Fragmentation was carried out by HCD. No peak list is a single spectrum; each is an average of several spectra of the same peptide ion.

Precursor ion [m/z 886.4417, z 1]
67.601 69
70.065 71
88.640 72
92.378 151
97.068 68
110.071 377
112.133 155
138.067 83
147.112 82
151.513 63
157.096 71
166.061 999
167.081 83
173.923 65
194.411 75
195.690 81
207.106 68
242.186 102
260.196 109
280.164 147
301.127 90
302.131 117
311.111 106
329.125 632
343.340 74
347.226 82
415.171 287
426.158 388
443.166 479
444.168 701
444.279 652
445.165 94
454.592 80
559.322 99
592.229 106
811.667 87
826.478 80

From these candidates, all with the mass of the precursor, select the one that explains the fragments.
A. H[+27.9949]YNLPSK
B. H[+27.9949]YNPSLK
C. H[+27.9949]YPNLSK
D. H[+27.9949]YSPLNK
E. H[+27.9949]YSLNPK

Candidate B, H[+27.9949]YNPSLK.

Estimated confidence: high
Fragment assignments: immonium P = 70.07, immonium H = 110.07, a1 = 138.07, y1 = 147.11, y2-H2O = 242.19, y2 = 260.20, a2 = 301.13, b2 = 329.13, y3 = 347.23, a3 = 415.17, b3 = 443.17, y4 = 444.28